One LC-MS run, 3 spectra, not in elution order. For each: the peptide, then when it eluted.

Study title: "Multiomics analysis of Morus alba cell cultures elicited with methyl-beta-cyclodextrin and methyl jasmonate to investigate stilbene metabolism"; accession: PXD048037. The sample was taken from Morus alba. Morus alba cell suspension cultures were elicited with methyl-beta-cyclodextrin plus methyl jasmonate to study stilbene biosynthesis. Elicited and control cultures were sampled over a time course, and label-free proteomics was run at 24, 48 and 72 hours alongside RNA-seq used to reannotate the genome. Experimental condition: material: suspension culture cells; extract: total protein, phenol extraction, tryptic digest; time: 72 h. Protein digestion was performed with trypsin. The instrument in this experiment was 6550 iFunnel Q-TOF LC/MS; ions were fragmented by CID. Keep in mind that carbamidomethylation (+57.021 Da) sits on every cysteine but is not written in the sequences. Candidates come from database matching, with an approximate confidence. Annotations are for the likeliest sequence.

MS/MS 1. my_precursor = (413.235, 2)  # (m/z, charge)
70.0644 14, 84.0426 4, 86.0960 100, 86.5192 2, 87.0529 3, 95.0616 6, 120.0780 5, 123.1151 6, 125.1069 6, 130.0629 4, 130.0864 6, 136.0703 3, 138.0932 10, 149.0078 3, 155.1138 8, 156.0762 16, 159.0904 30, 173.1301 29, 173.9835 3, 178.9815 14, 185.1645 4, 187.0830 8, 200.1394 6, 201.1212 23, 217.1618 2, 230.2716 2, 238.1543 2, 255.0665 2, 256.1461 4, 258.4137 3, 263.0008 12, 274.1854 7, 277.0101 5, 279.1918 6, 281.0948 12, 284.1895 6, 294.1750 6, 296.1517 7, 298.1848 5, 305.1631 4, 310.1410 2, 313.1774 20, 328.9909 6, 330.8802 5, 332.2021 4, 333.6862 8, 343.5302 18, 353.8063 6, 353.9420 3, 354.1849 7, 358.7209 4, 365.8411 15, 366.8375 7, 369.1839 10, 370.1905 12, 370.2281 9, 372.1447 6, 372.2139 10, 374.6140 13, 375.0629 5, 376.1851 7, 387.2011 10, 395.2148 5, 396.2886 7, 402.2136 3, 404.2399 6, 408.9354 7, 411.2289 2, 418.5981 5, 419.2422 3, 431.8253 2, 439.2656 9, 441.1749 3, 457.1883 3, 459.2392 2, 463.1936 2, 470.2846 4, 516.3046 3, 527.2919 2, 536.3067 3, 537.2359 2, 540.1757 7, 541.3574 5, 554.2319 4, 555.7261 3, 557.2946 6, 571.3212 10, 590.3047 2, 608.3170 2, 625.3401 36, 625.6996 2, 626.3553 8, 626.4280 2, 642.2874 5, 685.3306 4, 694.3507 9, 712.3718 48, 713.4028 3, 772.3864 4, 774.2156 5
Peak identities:
mz,ion
156.0762,y1
439.2656,y4
625.3401,y5
313.1774,y5^2
712.3718,y6
201.1212,b2
387.2011,b3
571.3212,b5
173.1301,a2
86.0960,L/I immonium
159.0904,W immonium
First choice: LSWALVH (0.85)
tR = 57.4 min

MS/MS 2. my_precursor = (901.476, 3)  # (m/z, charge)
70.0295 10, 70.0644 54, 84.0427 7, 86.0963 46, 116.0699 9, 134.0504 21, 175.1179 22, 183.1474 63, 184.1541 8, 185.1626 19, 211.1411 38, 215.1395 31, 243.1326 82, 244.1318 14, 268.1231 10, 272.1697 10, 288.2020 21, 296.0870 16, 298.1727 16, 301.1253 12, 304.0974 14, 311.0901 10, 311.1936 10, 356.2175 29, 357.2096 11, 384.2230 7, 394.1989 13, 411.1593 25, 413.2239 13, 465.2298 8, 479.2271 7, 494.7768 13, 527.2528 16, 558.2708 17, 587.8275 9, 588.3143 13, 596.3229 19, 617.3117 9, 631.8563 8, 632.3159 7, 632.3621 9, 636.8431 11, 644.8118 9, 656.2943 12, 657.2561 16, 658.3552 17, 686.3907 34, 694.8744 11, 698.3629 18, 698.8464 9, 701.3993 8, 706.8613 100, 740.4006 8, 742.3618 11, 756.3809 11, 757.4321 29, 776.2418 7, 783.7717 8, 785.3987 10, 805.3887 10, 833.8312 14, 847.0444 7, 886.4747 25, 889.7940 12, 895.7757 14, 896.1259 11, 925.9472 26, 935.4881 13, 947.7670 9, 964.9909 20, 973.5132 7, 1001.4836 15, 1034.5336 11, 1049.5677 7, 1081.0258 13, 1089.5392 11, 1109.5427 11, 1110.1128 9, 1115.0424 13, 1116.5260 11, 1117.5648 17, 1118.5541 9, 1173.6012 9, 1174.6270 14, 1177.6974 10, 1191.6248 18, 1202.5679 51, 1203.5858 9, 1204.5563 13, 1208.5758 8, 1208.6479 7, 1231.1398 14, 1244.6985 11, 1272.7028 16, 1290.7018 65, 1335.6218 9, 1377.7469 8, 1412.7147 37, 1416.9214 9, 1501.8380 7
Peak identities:
mz,ion
175.1179,y1
288.2020,y2
686.3907,y6
757.4321,y7
886.4747,y8
1001.4836,y9
558.2708,y10^2
1202.5679,y11
1412.7147,y13
706.8613,y13^2
756.3809,y14^2
925.9472,y17^2
1117.5648,y21^2
243.1326,b2
356.2175,b3
1191.6248,b11
596.3229,b11^2
1290.7018,b12
973.5132,b18^2
740.4006,y7-NH3
1174.6270,b11-NH3
1272.7028,b12-H2O
636.8431,b12-H2O^2
964.9909,b18-NH3^2
215.1395,a2
298.1727,int(PIS)
384.2230,int(GNLV)
70.0644,P immonium
84.0427,E-H2O immonium
86.0963,L/I immonium
First choice: LEIIGNLVHDSVPISNDEANNAVIR (0.99)
tR = 77.7 min

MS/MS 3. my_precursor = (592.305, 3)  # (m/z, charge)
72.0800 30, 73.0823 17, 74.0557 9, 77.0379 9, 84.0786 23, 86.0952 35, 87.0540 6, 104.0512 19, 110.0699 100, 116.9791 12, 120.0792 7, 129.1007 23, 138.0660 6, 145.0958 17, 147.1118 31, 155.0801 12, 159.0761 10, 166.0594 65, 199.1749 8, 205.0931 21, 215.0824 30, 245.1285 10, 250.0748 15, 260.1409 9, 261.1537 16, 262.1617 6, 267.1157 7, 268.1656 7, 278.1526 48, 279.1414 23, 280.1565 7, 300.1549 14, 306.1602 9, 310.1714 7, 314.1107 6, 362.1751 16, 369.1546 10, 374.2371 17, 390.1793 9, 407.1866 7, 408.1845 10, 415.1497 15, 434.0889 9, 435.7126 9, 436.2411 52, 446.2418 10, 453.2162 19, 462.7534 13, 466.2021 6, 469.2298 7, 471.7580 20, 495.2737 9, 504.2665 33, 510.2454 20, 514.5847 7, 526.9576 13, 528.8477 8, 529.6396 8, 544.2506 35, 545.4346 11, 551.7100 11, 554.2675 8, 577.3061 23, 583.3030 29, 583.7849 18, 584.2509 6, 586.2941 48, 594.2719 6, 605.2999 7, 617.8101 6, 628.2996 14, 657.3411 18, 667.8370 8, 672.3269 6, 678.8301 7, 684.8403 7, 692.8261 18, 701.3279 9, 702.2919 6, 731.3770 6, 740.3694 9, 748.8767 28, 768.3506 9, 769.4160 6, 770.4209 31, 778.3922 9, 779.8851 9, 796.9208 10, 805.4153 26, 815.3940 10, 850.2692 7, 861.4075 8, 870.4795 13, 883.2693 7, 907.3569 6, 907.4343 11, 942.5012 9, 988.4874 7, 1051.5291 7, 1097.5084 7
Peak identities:
mz,ion
147.1118,y1
261.1537,y2
374.2371,y3
769.4160,y6
504.2665,y8^2
748.8767,y13^2
805.4153,y14^2
166.0594,b1
279.1414,b2
408.1845,b3
768.3506,b7
453.2162,b8^2
701.3279,b12^2
129.1007,y1-H2O
740.3694,y13-NH3^2
390.1793,b3-H2O
594.2719,b5-H2O
138.0660,a1
586.2941,p-H2O^3
300.1549,int(IEG)
72.0800,V immonium
86.0952,L/I immonium
87.0540,N immonium
110.0699,H immonium
120.0792,F immonium
First choice: (fo)-HIEGFGVHTFTFLNK (0.85)
tR = 75.9 min